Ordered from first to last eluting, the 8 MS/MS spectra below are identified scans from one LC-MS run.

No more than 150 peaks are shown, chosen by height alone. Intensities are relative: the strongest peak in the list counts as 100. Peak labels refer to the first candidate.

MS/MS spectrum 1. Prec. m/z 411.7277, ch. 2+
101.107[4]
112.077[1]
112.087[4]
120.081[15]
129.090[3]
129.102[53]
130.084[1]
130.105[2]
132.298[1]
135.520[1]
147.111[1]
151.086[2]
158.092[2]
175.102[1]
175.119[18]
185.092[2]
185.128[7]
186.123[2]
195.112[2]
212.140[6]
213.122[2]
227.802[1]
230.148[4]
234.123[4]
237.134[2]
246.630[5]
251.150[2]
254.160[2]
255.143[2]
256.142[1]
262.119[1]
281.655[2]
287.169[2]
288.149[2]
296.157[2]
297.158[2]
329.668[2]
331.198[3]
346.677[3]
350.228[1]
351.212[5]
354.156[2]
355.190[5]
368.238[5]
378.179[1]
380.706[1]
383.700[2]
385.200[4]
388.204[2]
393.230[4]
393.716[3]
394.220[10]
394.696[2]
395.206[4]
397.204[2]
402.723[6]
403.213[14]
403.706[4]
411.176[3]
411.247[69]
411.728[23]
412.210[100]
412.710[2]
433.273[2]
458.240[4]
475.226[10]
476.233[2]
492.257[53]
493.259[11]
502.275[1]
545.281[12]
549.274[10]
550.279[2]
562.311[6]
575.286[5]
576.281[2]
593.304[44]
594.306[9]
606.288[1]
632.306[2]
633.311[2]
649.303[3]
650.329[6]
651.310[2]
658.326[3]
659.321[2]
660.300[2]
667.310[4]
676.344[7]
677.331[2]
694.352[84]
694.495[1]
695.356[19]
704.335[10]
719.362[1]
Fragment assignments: 101.107 a1, 112.087 imm R-NH3, 158.092 y1-NH3, 175.119 y1, 212.140 b2-H2O, 213.122 b2-NH3, 230.148 b2, 246.630 y4 2+, 288.149 y5-H2O 2+, 297.158 y5 2+, 331.198 b3, 378.179 y3-NH3, 395.206 y3, 402.723 prec-H2O 2+, 403.213 prec-NH3 2+, 411.728 prec 2+, 475.226 y4-NH3, 476.233 y4-NH3 iso1, 492.257 y4, 493.259 y4 iso1, 576.281 y5-NH3, 593.304 y5, 594.306 y5 iso1, 676.344 y6-H2O, 677.331 y6-NH3, 694.352 y6, 695.356 y6 iso1
Rank 1: KTTPGYR [0.98]
Calculated monoisotopic mass: 821.4396 Da

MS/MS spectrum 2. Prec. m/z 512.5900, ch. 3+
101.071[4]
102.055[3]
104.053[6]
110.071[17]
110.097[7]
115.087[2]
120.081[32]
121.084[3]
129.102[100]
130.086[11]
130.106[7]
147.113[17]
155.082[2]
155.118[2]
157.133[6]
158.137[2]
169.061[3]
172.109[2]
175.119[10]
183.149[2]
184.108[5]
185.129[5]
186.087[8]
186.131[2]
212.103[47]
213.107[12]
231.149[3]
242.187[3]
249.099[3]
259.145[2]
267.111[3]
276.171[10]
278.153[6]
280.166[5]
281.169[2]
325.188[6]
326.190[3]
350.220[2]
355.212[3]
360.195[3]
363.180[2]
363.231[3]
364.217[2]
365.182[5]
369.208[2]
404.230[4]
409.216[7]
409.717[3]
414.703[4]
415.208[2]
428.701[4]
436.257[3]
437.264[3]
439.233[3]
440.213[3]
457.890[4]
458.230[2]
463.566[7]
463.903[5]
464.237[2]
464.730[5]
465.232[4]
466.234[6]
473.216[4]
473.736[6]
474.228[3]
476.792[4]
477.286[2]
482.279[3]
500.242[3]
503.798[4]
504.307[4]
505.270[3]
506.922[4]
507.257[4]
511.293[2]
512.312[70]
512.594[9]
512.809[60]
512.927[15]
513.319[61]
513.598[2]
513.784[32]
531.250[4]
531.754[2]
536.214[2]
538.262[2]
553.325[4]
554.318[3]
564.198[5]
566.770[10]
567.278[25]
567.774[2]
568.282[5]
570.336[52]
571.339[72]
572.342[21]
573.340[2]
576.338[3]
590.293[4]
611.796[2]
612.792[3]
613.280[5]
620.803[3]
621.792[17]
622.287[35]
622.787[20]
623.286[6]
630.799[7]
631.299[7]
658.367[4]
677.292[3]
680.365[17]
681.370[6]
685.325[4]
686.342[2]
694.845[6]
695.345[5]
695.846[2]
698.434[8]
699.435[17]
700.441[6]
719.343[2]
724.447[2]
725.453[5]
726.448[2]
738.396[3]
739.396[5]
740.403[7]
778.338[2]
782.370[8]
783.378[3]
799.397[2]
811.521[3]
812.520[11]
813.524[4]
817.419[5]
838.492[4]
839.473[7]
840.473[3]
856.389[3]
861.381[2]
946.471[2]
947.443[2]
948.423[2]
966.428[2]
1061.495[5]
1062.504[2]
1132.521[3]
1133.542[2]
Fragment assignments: 101.071 imm Q, 102.055 imm E, 104.053 imm M, 110.071 imm H, 120.081 imm F, 121.084 imm F iso1, 129.102 y1-H2O, 130.086 y1-NH3, 130.106 y1-H2O iso1, 147.113 y1, 259.145 b2-NH3, 276.171 b2, 278.153 y2, 365.182 y3, 404.230 b3, 409.216 y7 2+, 409.717 y7 2+ iso1, 428.701 b7 2+, 463.566 y12 3+, 463.903 y12 3+ iso1, 464.237 y12 3+ iso2, 464.730 y8-H2O 2+, 465.232 y8-H2O 2+ iso1, 466.234 y4, 473.736 y8 2+, 531.250 y9 2+, 531.754 y9 2+ iso1, 566.770 y10 2+, 567.278 y5, 568.282 y5 iso1, 590.293 b5, 620.803 b11-H2O 2+, 621.792 y11-H2O 2+, 622.287 y11-NH3 2+, 622.787 y11-NH3 2+ iso1, 623.286 y11-NH3 2+ iso2, 630.799 y11 2+, 631.299 y11 2+ iso1, 680.365 y6, 681.370 y6 iso1, 694.845 y12 2+, 695.345 y12 2+ iso1, 695.846 y12 2+ iso2, 719.343 b6, 817.419 y7, 856.389 b7, 946.471 y8, 1061.495 y9, 1062.504 y9 iso1, 1132.521 y10
Rank 1: FKQADEHLTTSMK [0.99]
Calculated monoisotopic mass: 1534.7450 Da

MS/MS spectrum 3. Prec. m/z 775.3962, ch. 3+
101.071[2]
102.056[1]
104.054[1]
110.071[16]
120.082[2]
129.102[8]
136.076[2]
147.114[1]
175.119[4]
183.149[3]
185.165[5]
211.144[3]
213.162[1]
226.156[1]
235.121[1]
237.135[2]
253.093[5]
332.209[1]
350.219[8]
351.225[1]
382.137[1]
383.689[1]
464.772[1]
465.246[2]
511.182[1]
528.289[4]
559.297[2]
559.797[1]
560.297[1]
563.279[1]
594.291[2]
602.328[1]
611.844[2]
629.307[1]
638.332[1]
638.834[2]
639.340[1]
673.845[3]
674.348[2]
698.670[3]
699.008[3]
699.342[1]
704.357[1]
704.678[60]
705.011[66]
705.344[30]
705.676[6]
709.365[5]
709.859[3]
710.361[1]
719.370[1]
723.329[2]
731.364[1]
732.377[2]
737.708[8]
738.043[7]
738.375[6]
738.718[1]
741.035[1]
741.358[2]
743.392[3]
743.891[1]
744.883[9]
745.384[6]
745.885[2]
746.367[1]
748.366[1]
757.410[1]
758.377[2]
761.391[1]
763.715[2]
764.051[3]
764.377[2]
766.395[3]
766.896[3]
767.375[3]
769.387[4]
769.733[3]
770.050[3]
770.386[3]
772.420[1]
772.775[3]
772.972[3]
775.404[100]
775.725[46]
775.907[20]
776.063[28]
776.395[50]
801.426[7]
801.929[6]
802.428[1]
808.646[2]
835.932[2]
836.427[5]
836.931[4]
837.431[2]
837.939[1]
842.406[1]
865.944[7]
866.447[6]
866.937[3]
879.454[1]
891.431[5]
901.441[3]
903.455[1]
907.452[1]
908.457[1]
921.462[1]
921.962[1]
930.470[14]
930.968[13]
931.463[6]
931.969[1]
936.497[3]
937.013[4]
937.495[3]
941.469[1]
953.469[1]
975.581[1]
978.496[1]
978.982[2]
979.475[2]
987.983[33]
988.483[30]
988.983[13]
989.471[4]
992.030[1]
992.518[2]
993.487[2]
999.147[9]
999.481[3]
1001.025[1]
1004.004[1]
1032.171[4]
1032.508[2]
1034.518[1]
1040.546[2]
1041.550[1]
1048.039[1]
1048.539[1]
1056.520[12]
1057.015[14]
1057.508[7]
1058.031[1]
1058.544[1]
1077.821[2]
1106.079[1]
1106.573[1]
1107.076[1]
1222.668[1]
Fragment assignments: 102.056 imm E, 104.054 imm M, 110.071 imm H, 175.119 y1, 185.165 a2, 213.162 b2, 237.135 internal VH, 253.093 internal HD, 332.209 b3-H2O, 350.219 b3, 351.225 b3 iso1, 382.137 internal HDE, 464.772 y9 2+, 465.246 b4, 511.182 internal HDEE, 528.289 y5-NH3, 594.291 b5, 602.328 y6, 638.332 y12 2+, 673.845 y13 2+, 674.348 y13 2+ iso1, 704.678 y20 3+, 705.011 y20 3+ iso1, 705.344 y20 3+ iso2, 705.676 y20 3+ iso3, 709.365 y14 2+, 723.329 b6, 744.883 y15 2+, 745.384 y15 2+ iso1, 745.885 y15 2+ iso2, 769.387 prec-H2O 3+, 769.733 prec-NH3 3+, 772.420 y8, 801.426 y16 2+, 801.929 y16 2+ iso1, 802.428 y16 2+ iso2, 836.427 b7, 837.431 b7 iso1, 865.944 y17 2+, 866.447 y17 2+ iso1, 879.454 a8, 907.452 b8, 908.457 b8 iso1, 921.462 y18-H2O 2+, 921.962 y18-H2O 2+ iso1, 930.470 y18 2+, 930.968 y18 2+ iso1, 931.463 y18 2+ iso2, 931.969 y18 2+ iso3, 978.496 b9, 978.982 y19-H2O 2+, 979.475 y19-H2O 2+ iso1, 987.983 y19 2+, 988.483 y19 2+ iso1, 988.983 y19 2+ iso2, 989.471 b19 2+, 1040.546 y10-NH3, 1041.550 y10-NH3 iso1, 1056.520 y20 2+, 1057.015 y20 2+ iso1, 1057.508 y20 2+ iso2
Rank 1: LVHDEELAAAMSERGLGTPATR [0.99]
Calculated monoisotopic mass: 2323.1590 Da

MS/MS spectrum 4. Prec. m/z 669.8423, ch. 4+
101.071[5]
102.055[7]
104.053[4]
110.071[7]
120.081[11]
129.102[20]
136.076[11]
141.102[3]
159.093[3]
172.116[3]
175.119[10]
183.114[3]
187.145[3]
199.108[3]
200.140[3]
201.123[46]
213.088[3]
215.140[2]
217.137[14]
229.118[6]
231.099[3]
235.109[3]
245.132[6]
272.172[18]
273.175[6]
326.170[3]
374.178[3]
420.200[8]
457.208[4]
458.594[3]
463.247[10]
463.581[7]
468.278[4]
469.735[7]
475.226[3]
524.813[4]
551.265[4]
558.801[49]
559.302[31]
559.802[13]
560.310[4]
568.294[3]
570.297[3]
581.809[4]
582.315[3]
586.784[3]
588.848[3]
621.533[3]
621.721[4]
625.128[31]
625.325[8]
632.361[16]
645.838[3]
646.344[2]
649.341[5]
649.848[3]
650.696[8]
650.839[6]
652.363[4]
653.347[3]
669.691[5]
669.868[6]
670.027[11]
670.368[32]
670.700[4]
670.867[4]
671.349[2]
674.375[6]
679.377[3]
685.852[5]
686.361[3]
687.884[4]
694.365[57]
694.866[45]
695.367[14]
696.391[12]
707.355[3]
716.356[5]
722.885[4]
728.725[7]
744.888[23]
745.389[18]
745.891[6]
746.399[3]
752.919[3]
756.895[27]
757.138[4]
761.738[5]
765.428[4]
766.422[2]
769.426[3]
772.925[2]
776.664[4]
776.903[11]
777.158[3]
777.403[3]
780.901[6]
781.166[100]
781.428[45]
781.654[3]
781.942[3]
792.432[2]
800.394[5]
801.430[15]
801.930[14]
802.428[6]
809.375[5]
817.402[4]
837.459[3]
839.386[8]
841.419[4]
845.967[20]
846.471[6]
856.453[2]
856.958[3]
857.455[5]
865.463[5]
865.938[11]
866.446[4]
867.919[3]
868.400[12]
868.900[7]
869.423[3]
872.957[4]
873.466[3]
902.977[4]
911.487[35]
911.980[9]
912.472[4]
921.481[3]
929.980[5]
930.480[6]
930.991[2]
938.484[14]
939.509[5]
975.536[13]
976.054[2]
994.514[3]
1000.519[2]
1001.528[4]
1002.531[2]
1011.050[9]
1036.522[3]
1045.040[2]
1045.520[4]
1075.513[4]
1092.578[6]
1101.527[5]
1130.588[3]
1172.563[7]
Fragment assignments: 101.071 imm Q, 102.055 imm E, 104.053 imm M, 120.081 imm F, 159.093 imm W, 175.119 y1, 217.137 a2, 245.132 b2, 374.178 b3, 457.208 b4-H2O, 463.247 y11 3+, 463.581 y11 3+ iso1, 475.226 b4, 570.297 b5-H2O, 581.809 y9 2+, 582.315 y9 2+ iso1, 645.838 y10 2+, 646.344 y10 2+ iso1, 685.852 y11-NH3 2+, 694.365 y11 2+, 694.866 y11 2+ iso1, 695.367 y11 2+ iso2, 744.888 y12 2+, 745.389 y12 2+ iso1, 745.891 y12 2+ iso2, 746.399 y12 2+ iso3, 792.432 y13-H2O 2+, 801.430 y13 2+, 801.930 y13 2+ iso1, 802.428 y13 2+ iso2, 856.453 y14-H2O 2+, 856.958 y14-H2O 2+ iso1, 857.455 y14-H2O 2+ iso2, 865.463 y14 2+, 929.980 y15 2+, 930.480 y15 2+ iso1, 1036.522 y17-NH3 2+
Rank 1: MIETITEEQLTPQQAEFWVRAR [0.90]
Calculated monoisotopic mass: 2675.3377 Da

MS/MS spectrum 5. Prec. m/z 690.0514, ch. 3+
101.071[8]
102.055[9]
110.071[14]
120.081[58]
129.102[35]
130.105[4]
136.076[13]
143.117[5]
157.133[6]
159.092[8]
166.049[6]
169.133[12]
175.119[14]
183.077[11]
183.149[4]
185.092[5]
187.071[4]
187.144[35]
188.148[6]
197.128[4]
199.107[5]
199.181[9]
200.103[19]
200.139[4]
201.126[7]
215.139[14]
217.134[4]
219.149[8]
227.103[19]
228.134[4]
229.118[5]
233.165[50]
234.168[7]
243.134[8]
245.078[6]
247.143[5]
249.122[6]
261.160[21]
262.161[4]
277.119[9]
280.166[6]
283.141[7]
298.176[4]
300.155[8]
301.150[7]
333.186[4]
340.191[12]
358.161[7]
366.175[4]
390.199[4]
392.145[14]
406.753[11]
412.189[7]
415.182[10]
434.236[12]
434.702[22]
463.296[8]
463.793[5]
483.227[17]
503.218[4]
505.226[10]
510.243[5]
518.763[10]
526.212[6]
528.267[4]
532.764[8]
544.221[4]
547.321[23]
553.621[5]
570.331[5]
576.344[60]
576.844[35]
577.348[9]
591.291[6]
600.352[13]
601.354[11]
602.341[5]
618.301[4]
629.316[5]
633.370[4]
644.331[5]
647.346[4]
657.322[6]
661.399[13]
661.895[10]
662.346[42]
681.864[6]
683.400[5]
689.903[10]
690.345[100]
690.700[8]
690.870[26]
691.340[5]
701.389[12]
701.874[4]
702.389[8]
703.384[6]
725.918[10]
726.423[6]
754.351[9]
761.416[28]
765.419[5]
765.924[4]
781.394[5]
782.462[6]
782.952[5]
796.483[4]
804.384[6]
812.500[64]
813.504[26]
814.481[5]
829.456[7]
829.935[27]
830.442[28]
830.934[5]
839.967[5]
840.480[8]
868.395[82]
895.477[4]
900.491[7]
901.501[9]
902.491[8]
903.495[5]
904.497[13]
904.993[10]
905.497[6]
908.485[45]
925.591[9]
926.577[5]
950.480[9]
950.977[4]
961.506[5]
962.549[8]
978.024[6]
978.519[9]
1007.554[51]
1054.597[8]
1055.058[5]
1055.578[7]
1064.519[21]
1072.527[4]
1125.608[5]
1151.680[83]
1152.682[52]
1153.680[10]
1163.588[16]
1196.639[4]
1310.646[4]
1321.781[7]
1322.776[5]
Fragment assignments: 102.055 imm E, 120.081 imm F, 175.119 y1, 233.165 a2, 234.168 a2 iso1, 261.160 b2, 262.161 b2 iso1, 300.155 internal LEG, 358.161 internal EDL, 390.199 b3, 392.145 internal FED, 406.753 y7 2+, 415.182 internal DLEG, 463.296 y8 2+, 463.793 y8 2+ iso1, 505.226 b4, 576.344 y10 2+, 576.844 y10 2+ iso1, 577.348 y10 2+ iso2, 661.399 y12 2+, 661.895 y12 2+ iso1, 725.918 y13 2+, 726.423 y13 2+ iso1, 782.462 y14 2+, 804.384 b7, 812.500 y7, 813.504 y7 iso1, 839.967 y15 2+, 895.477 y16-H2O 2+, 904.497 y16 2+, 904.993 y16 2+ iso1, 905.497 y16 2+ iso2, 925.591 y8, 978.024 y17 2+, 978.519 y17 2+ iso1, 1151.680 y10, 1152.682 y10 iso1, 1153.680 y10 iso2, 1321.781 y12, 1322.776 y12 iso1
Rank 1: IFEDLEGLPEIPEKVALR [0.99]
Calculated monoisotopic mass: 2067.1252 Da
Probable co-eluting peptide: DIHPQYNPVVFVDITTGR, 3+, precursor 691.03. Ions: 229.118 b2, 333.186 y3, 366.175 b3, 434.236 y4, 547.321 y5, 591.291 b5, 662.346 y6, 754.351 b6, 761.416 y7, 868.395 b7, 908.485 y8, 1007.554 y9, 1064.519 b9, 1163.588 b10

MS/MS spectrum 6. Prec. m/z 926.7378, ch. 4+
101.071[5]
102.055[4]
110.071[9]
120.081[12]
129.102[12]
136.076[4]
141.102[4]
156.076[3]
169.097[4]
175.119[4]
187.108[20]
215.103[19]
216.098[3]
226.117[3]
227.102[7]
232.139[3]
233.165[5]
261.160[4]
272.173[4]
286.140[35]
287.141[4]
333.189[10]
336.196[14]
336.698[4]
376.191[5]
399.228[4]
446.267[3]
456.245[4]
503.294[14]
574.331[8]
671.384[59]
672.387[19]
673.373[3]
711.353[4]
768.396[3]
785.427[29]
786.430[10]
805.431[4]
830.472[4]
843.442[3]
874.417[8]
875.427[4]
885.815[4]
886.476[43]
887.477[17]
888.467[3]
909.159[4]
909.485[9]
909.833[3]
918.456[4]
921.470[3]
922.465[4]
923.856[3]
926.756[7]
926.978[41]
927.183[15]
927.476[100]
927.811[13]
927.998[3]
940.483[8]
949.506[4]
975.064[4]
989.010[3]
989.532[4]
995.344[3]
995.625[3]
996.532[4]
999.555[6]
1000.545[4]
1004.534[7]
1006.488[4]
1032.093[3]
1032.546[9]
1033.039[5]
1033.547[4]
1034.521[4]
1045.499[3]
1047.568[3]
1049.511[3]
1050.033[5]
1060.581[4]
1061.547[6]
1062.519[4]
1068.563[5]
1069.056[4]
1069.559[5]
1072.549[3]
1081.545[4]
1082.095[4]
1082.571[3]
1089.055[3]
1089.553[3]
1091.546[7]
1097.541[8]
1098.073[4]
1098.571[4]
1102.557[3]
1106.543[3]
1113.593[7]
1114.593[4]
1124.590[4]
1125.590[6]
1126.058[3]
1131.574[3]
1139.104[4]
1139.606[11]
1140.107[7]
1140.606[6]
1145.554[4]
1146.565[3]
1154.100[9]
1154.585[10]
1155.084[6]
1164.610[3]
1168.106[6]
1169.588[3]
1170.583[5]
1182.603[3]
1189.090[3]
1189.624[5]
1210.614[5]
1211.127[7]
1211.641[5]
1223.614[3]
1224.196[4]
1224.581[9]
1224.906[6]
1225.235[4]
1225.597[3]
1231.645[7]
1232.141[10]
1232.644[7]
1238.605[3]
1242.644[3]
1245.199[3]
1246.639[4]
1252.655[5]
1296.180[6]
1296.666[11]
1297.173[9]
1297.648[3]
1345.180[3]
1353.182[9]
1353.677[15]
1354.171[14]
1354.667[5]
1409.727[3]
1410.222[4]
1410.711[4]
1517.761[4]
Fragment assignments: 101.071 imm Q, 102.055 imm E, 110.071 imm H, 120.081 imm F, 141.102 internal PA-CO, 169.097 internal PA, 175.119 y1, 187.108 a2, 215.103 b2, 216.098 internal TN, 226.117 internal PAG, 227.102 internal PE, 232.139 y2, 233.165 internal LF-CO, 261.160 internal LF, 286.140 b3, 287.141 b3 iso1, 333.189 y3, 336.196 y7 2+, 336.698 y7 2+ iso1, 399.228 b4, 456.245 b5, 503.294 y5, 574.331 y6, 671.384 y7, 672.387 y7 iso1, 768.396 y8-NH3, 785.427 y8, 786.430 y8 iso1, 886.476 y9, 887.477 y9 iso1, 999.555 y10, 1113.593 y11, 1114.593 y11 iso1, 1124.590 b32 3+, 1139.104 b21 2+, 1139.606 b21 2+ iso1, 1140.107 b21 2+ iso2, 1140.606 b21 2+ iso3, 1231.645 b23 2+, 1232.141 b23 2+ iso1, 1232.644 b23 2+ iso2, 1242.644 y12, 1353.182 b25 2+, 1353.677 b25 2+ iso1, 1354.171 b25 2+ iso2, 1354.667 b25 2+ iso3, 1409.727 b26 2+, 1410.222 b26 2+ iso1
Rank 1: DVALGPEQFVLHRVPGLFSVDGQENLTNPAGLTGR [0.90]
Calculated monoisotopic mass: 3702.9118 Da

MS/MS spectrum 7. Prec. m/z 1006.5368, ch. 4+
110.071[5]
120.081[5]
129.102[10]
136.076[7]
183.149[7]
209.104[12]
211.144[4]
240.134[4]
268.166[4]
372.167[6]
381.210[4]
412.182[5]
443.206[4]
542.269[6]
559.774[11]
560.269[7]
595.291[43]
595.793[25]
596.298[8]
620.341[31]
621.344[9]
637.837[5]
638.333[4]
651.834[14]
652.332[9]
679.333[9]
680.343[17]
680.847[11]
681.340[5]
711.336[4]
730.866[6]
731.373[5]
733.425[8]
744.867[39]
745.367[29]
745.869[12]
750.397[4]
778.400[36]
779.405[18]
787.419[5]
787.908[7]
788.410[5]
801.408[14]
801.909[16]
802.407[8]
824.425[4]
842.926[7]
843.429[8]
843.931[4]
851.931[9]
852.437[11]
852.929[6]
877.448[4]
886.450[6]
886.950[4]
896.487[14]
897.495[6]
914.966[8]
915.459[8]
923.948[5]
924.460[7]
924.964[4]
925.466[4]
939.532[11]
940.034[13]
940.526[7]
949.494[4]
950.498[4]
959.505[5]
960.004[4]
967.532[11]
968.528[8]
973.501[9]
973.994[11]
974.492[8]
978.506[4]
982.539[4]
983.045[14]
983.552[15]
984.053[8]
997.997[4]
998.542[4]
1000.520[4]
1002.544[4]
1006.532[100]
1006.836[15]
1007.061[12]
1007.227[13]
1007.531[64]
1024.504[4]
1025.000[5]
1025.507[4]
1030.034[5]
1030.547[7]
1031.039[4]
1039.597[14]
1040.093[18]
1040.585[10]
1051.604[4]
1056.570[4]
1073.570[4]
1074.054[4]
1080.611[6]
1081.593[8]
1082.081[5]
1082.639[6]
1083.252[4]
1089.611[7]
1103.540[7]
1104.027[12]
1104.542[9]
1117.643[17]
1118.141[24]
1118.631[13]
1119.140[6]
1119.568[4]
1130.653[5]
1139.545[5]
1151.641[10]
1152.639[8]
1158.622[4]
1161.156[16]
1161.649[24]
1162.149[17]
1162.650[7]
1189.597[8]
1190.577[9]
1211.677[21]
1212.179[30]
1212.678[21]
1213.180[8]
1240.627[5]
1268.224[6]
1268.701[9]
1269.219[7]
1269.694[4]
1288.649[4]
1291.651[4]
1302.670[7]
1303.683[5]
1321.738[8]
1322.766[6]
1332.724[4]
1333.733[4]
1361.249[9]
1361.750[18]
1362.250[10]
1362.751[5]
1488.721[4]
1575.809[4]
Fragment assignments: 110.071 imm H, 129.102 y1-H2O, 136.076 imm Y, 183.149 internal LP-CO, 209.104 b2, 211.144 internal LP, 240.134 internal PAA, 372.167 b3, 381.210 y3, 412.182 internal PGGEA, 443.206 b4, 542.269 b5, 559.774 b11 2+, 595.291 b12 2+, 595.793 b12 2+ iso1, 596.298 b12 2+ iso2, 620.341 y6, 621.344 y6 iso1, 651.834 b13 2+, 652.332 b13 2+ iso1, 679.333 b6, 680.343 b14 2+, 680.847 b14 2+ iso1, 733.425 y7, 744.867 b15 2+, 745.367 b15 2+ iso1, 745.869 b15 2+ iso2, 778.400 b7, 779.405 b7 iso1, 801.408 b16 2+, 801.909 b16 2+ iso1, 802.407 b16 2+ iso2, 842.926 b17-H2O 2+, 843.429 b17-H2O 2+ iso1, 843.931 b17-H2O 2+ iso2, 851.931 b17 2+, 852.437 b17 2+ iso1, 886.450 b18-H2O 2+, 886.950 b18-H2O 2+ iso1, 896.487 y8, 897.495 y8 iso1, 914.966 b19-H2O 2+, 923.948 b19 2+, 939.532 y18 2+, 940.034 y18 2+ iso1, 967.532 y9, 968.528 y9 iso1, 973.501 b20 2+, 973.994 b20 2+ iso1, 974.492 b20 2+ iso2, 983.045 y19 2+, 983.552 y19 2+ iso1, 984.053 y19 2+ iso2, 1030.034 b21 2+, 1039.597 y20 2+, 1040.093 y20 2+ iso1, 1080.611 y10, 1117.643 y22 2+, 1118.141 y22 2+ iso1, 1151.641 y11, 1152.639 y11 iso1, 1161.156 y23 2+, 1161.649 y23 2+ iso1, 1162.149 y23 2+ iso2, 1162.650 y23 2+ iso3, 1211.677 y24 2+, 1212.179 y24 2+ iso1, 1212.678 y24 2+ iso2, 1213.180 y24 2+ iso3, 1268.224 y25 2+, 1302.670 b13, 1303.683 b13 iso1, 1321.738 y13, 1332.724 y26 2+, 1361.249 y27 2+, 1361.750 y27 2+ iso1, 1362.250 y27 2+ iso2, 1362.751 y27 2+ iso3, 1488.721 b15
Rank 1: AHYAVHVPGGEAIGELTSGVLSPSLMKGIALAYLPAAYAK [0.90]
Calculated monoisotopic mass: 4022.1339 Da

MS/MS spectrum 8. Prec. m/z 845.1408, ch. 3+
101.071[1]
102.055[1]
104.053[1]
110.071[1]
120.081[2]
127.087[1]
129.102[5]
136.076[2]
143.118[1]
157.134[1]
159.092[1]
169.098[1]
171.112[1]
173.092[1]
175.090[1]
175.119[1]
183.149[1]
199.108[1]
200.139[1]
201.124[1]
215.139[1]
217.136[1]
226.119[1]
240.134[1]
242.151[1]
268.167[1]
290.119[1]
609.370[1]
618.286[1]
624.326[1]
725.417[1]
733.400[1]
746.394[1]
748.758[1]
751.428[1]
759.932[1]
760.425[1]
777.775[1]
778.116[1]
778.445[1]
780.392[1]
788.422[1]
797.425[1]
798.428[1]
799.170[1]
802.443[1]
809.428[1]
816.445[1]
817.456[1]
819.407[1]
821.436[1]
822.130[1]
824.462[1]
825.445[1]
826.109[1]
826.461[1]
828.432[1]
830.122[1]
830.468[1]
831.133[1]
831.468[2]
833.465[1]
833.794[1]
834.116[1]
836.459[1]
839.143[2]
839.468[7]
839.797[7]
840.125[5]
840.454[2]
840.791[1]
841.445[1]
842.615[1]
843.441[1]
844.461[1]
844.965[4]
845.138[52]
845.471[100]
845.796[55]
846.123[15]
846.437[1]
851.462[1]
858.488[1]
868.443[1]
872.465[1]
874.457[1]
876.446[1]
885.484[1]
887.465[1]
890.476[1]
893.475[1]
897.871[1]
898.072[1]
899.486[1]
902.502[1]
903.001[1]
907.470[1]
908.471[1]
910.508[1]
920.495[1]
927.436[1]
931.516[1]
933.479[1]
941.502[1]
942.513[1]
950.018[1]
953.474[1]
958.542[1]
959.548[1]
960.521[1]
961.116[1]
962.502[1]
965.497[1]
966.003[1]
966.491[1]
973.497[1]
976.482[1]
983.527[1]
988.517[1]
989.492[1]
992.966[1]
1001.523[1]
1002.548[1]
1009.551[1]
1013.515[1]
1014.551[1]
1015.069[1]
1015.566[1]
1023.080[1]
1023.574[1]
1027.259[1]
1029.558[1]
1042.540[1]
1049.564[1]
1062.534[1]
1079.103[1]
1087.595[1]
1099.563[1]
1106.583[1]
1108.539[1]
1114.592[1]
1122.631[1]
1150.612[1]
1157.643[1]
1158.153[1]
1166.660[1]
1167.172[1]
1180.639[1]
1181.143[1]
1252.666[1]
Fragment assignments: 102.055 imm E, 104.053 imm M, 120.081 imm F, 175.090 a2, 175.119 y1, 290.119 b3, 618.286 b6, 777.775 y20 3+, 839.143 prec-H2O 3+, 839.468 prec-NH3 3+, 839.797 prec-NH3 3+ iso1, 840.125 prec-NH3 3+ iso2, 840.454 prec-NH3 3+ iso3, 845.138 prec 3+, 845.471 prec 3+ iso1, 858.488 y14 2+, 920.495 y7, 958.542 y16 2+, 1002.548 b10, 1014.551 y17-NH3 2+, 1023.080 y17 2+, 1114.592 b20-H2O 2+, 1122.631 y19 2+, 1157.643 y20-NH3 2+, 1158.153 y20-NH3 2+ iso1
Rank 1: AMSAKELSALVRSLREELFNLR [0.90]
Calculated monoisotopic mass: 2532.3846 Da

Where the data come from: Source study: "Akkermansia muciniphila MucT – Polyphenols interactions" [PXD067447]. The sample comes from Akkermansia muciniphila ATCC BAA-835. Conditions of this sample: strain: MucT (ATCC BAA-835); material: cells; medium: basal medium; treatment: vehicle control; time: 12 h. The peptides come from proteins digested with trypsin. Which instrument and fragmentation? Orbitrap Exploris 480 and HCD.